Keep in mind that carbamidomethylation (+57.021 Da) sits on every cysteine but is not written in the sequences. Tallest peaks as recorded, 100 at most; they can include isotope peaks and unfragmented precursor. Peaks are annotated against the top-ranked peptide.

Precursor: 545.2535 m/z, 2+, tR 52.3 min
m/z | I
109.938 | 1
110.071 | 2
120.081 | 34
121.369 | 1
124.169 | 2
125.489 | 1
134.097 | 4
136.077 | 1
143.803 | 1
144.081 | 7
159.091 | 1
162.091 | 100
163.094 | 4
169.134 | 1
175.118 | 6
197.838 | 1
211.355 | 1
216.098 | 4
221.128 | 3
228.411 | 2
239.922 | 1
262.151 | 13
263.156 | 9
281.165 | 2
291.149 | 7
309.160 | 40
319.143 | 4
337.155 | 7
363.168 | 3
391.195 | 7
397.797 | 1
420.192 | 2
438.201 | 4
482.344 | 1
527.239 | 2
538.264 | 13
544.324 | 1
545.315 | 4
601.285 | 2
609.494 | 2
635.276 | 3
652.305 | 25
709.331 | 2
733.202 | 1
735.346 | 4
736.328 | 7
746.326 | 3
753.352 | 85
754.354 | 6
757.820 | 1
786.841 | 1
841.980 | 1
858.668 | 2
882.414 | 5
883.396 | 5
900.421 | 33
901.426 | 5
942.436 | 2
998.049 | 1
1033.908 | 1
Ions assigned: 120.08 (immonium F), 162.09 (a1), 163.09 (a1 M+1), 175.12 (y1), 216.10 (TN internal), 262.15 (y2), 309.16 (a2), 319.14 (b2-H2O), 337.16 (b2), 363.17 (FTN internal), 391.20 (y3), 420.19 (b3-H2O), 438.20 (b3), 538.26 (y4), 635.28 (y5-NH3), 652.31 (y5), 735.35 (y6-H2O), 736.33 (y6-NH3), 753.35 (y6), 754.35 (y6 M+1), 882.41 (y7-H2O), 883.40 (y7-NH3), 900.42 (y7), 901.43 (y7 M+1)
Peptide: [Acetyl]-FFTNFESR
Reliability: almost certain
Competing matches: none
Modified residues: acetylation on the N-terminus; Elemental formula: C51H68N12O15; Calculated monoisotopic mass: 1088.4927 Da; Explained intensity: 84%; Protein match: Pyridoxine-5'-phosphate oxidase (PNPO, Q9NVS9); Position in protein: 109-116; Species: Homo sapiens; Order taken from the database: none

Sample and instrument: Taxonomy: Homo sapiens. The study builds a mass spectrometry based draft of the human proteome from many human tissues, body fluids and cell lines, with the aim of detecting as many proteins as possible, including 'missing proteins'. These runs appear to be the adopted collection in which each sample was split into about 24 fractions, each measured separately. Digestion of the proteins employed trypsin. The peptide ions were fragmented by HCD.